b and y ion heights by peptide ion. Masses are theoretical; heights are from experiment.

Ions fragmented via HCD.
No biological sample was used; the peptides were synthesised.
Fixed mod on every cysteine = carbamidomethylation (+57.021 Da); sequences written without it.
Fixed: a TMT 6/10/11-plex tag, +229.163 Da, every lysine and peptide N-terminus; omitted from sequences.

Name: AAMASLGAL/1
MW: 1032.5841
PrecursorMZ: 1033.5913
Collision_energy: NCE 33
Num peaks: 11
260.1605 10 y3
301.2073 290 b1
372.2444 539 b2
460.2766 10 y5
503.2849 759 b3
531.3137 20 y6
574.3220 729 b4
661.3541 999 b5
774.4381 440 b6
831.4596 569 b7
902.4967 430 b8

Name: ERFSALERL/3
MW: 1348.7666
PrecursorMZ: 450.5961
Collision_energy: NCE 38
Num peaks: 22
132.1019 160 y1
209.1264 30 y3²⁺
258.1606 749 b2²⁺
265.6685 30 y4²⁺
288.2030 330 y2
331.6948 130 b3²⁺
359.2128 330 b1
375.2108 190 b4²⁺
410.7294 539 b5²⁺
417.2456 999 y3
467.2714 719 b6²⁺
496.2878 150 y8²⁺
515.3139 30 b2
530.3297 689 y4
531.7927 969 b7²⁺
601.3668 549 y5
688.3988 420 y6
749.4144 20 b4
820.4515 70 b5
835.4672 160 y7
933.5355 30 b6
1062.5781 20 b7

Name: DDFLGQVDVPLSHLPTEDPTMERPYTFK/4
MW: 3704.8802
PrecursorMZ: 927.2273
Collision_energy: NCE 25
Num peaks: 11
749.8999 454 y10²⁺
826.9277 182 b13²⁺
830.0963 272 y19³⁺
863.1191 272 y20³⁺
883.4697 636 b14²⁺
970.9849 999 y14²⁺
1027.5270 182 y15²⁺
1104.5547 182 b18²⁺
1119.5520 272 b8
1218.6204 182 b9
1244.6409 182 y19²⁺

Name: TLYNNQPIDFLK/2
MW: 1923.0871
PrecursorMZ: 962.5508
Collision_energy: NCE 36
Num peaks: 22
331.2179 539 b1
376.2757 679 y1
444.3019 549 b2
489.3598 260 y2
607.3653 370 b3
636.4282 889 y3
721.4082 300 b4
751.4551 310 y4
835.4511 410 b5
864.5392 70 y5
961.5920 999 y6
963.5097 649 b6
1060.5625 40 b7
1089.6505 70 y7
1173.6465 70 b8
1203.6935 110 y8
1288.6735 300 b9
1317.7365 130 y9
1435.7419 70 b10
1480.7998 80 y10
1548.8259 60 b11
1593.8838 60 y11

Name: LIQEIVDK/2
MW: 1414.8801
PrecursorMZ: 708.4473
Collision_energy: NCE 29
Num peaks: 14
343.2543 490 b1
376.2757 999 y1
456.3383 470 b2
491.3027 210 y2
584.3969 190 b3
590.3711 260 y3
703.4551 290 y4
713.4395 290 b4
826.5236 270 b5
832.4977 190 y5
925.5920 160 b6
960.5563 390 y6
1040.6189 789 b7
1073.6404 340 y7

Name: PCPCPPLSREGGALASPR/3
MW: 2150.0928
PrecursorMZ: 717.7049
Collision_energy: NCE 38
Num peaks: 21
175.1190 682 y1
272.1717 433 y2
359.2037 183 y3
430.2408 216 y4
487.2536 999 b2
614.3621 100 y6
647.8335 183 b9²⁺
671.3835 117 y7
704.3888 400 y14²⁺
728.4050 516 y8
744.3370 882 b4
784.4041 117 y15²⁺
804.8948 533 b13²⁺
832.9305 666 y16²⁺
857.4476 483 y9
861.4369 433 b14²⁺
896.9554 416 b15²⁺
912.9458 166 y17²⁺
940.4714 233 b16²⁺
988.9978 333 b17²⁺
1051.5266 117 b7

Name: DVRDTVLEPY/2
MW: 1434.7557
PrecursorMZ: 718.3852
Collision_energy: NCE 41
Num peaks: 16
182.0812 200 y1
279.1339 999 y2
345.1971 390 b1
408.7243 310 b5²⁺
444.2656 669 b2
458.2585 260 b6²⁺
514.8005 200 b7²⁺
579.3218 300 b8²⁺
600.3667 70 b3
627.8482 50 b9²⁺
715.3936 120 b4
816.4413 150 b5
915.5097 190 b6
1028.5938 140 b7
1091.5731 270 y9
1157.6364 150 b8